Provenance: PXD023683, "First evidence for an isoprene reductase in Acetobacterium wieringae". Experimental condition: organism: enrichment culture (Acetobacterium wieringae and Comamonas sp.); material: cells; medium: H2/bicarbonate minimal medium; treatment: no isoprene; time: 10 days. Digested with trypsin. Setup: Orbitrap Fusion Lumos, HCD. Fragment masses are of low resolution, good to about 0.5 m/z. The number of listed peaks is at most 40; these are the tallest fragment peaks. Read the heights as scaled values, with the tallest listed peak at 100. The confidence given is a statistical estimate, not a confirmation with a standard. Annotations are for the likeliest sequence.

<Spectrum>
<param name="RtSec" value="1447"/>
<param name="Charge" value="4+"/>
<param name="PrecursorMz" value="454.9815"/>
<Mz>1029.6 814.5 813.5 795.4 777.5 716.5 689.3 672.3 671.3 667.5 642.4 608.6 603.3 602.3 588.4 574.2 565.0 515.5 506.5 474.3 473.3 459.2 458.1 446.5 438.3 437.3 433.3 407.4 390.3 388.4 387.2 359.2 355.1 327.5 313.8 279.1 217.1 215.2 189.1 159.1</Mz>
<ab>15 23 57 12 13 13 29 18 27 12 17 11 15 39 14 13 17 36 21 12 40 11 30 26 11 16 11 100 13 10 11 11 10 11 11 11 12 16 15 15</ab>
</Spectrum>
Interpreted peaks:
m/z 388.4: y3
m/z 588.4: y5
m/z 716.5: y6
m/z 813.5: y7
m/z 407.4: y7²⁺
m/z 458.1: y8²⁺
m/z 1029.6: y9
m/z 515.5: y9²⁺
m/z 565.0: y10²⁺
m/z 608.6: y11²⁺
m/z 359.2: b3
m/z 473.3: b4
m/z 602.3: b5
m/z 689.3: b6
m/z 795.4: y7-H2O
m/z 506.5: y9-H2O²⁺
m/z 474.3: b4 iso1
m/z 603.3: b5 iso1
m/z 814.5: y7 iso1
Interpretation: SRDNESVDTPQEALKK (firm)
Formula: C74H125N23O30 | Calculated mass: 1815.8963 Da | Precursor mass error: +0.3 ppm | Matched intensity: 63% | Bonds covered: 10 of 15 | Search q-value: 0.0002 | Neutral mass: 1815.897 Da | Order not shown by the fragments: S1-D3, E12-A13, L14-K16